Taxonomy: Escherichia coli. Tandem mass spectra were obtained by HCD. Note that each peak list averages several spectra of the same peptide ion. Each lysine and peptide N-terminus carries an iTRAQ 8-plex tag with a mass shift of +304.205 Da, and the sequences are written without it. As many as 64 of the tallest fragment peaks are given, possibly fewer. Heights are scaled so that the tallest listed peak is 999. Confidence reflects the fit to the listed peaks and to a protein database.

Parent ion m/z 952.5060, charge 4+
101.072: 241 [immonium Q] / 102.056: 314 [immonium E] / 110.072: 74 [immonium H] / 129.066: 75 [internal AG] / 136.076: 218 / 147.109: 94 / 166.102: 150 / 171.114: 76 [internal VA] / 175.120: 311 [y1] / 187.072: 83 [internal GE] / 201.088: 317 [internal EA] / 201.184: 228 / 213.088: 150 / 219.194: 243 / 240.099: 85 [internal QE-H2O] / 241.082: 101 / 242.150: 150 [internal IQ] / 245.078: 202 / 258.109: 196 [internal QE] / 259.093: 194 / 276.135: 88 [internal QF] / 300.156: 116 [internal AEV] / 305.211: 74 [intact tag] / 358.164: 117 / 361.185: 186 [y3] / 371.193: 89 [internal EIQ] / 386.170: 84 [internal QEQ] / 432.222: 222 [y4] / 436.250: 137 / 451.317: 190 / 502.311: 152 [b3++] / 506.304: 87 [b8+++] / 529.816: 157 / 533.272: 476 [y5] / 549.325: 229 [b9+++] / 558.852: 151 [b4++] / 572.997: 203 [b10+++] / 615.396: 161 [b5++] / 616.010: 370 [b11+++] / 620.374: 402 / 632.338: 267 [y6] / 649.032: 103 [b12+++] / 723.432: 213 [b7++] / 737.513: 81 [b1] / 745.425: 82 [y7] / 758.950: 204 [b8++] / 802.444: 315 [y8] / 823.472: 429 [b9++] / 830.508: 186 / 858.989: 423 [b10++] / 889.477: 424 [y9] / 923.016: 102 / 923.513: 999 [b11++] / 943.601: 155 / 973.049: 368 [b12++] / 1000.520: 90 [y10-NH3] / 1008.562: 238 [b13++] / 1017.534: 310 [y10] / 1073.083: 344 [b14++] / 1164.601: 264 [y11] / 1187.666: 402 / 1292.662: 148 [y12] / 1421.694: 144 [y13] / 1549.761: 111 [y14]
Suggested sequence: KHEIISEAEAEVAEIQEQFQSGLVTAGER
Assignment confidence: almost certain
Also possible: none in contention
Matched intensity: 75%
Backbone bonds with an ion: 25 of 28
Residues the ladder does not order: H2-E3, S6-E7, G27-E28